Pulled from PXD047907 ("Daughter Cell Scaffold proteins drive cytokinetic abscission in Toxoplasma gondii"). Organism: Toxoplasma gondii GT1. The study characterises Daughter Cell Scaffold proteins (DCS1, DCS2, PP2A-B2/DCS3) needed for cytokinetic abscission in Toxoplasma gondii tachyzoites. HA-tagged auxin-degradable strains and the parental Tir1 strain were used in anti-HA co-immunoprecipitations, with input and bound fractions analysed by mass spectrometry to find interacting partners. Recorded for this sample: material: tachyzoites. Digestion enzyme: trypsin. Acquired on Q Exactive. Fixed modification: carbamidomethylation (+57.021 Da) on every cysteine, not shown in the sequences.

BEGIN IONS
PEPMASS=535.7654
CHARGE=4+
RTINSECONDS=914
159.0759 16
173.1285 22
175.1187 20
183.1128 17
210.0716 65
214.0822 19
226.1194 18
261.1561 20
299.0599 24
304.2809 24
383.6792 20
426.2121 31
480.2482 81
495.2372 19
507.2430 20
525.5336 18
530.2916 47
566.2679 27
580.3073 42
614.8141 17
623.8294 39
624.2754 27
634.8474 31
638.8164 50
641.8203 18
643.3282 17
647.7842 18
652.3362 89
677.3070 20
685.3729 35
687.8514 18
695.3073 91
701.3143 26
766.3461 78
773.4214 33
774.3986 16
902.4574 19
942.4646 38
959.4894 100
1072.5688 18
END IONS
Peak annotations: 959.4894 = y9, 695.3073 = b7, 652.3362 = y13^2+, 480.2482 = y9^2+, 766.3461 = b8, 530.2916 = y5, 580.3073 = y11^2+, 623.8294 = y12^2+, 942.4646 = y9-17, 773.4214 = y7, 566.2679 = b6, 677.3070 = b7-18, 261.1561 = y2, 383.6792 = b8^2+, 495.2372 = b5, 902.4574 = y8, 1072.5688 = y10, 687.8514 = y14^2+, 643.3282 = y13-18^2+, 614.8141 = y12-18^2+, 159.0759 = int. SA
Peptide call: AAQHSAEAAGSSLGESRPATNK 99%
Mods: none; Calculated mass: 2139.0305 Da; From protein: KH domain protein (TGGT1_280370, S7UUK8); Position in protein: 486-507; Species: Toxoplasma gondii; Order taken from the database: A1-S5, S16-R17, P18-T20, N21-K22